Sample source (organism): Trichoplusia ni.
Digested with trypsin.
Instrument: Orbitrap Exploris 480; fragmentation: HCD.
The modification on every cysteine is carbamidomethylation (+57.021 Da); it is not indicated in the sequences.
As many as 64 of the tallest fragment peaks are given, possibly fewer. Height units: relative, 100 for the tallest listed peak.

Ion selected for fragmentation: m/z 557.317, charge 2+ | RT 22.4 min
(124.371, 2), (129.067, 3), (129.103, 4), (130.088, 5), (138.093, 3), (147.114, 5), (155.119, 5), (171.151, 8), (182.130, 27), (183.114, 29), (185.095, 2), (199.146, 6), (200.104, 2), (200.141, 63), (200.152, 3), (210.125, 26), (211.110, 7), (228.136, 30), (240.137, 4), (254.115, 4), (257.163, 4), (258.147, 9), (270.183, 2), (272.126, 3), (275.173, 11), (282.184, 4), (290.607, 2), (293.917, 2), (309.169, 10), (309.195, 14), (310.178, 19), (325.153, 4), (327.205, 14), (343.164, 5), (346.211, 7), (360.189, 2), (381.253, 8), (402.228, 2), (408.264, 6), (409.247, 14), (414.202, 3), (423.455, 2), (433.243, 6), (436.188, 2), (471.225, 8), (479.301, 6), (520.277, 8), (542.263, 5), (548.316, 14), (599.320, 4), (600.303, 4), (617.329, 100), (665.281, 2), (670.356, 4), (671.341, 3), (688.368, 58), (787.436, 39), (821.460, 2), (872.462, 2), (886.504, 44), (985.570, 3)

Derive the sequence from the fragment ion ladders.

A neutral mass of 1112.619 Da follows from the precursor at m/z 557.317 with charge 2+.

Here is the y series, read from the C-terminus and starting from water plus a proton (19.018):
y1 147.114: +128.096 = K
y2 275.173: +128.059 = Q
y3 346.211: +71.038 = A
y4 433.243: +87.032 = S
y5 520.277: +87.034 = S
y6 617.329: +97.052 = P
y7 688.368: +71.039 = A
y8 787.436: +99.068 = V
y9 886.504: +99.068 = V
y10 985.570: +99.066 = V
From the final y ion to the whole peptide (MH+): 128.06 = Q

b ions: N-terminus first, starting mass one proton (1.007):
b2 228.136: +227.129 = maybe A + R, or L/I + N, or Q + V; order not shown
b3 327.205: +99.069 = V

We match the spectrum to QVVVAPSSAQK, calculated mass 1112.619 Da.

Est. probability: 99%
Assigned peaks: 129.10 (y_1-H2O); 130.09 (y_1-NH3); 147.11 (y_1); 171.15 (internal VV-CO); 185.10 (internal PS); 199.15 (internal VV); 200.10 (internal AQ); 200.14 (a_2); 210.13 (b_2-H2O); 211.11 (b_2-NH3); 228.14 (b_2); 254.12 (internal PSS-H2O); 257.16 (y_2-H2O); 258.15 (y_2-NH3); 270.18 (internal VVA); 272.13 (internal PSS); 275.17 (y_2); 309.17 (y_6 2+); 309.20 (b_3-H2O); 310.18 (b_3-NH3); 327.21 (b_3); 343.16 (internal APSS); 346.21 (y_3); 408.26 (b_4-H2O); 409.25 (b_4-NH3); 433.24 (y_4); 471.23 (internal PSSAQ); 479.30 (b_5-H2O); 520.28 (y_5); 548.32 (prec-H2O 2+); 599.32 (y_6-H2O); 600.30 (y_6-NH3); 617.33 (y_6); 670.36 (y_7-H2O); 671.34 (y_7-NH3); 688.37 (y_7); 787.44 (y_8); 821.46 (b_9-H2O); 886.50 (y_9); 985.57 (y_10)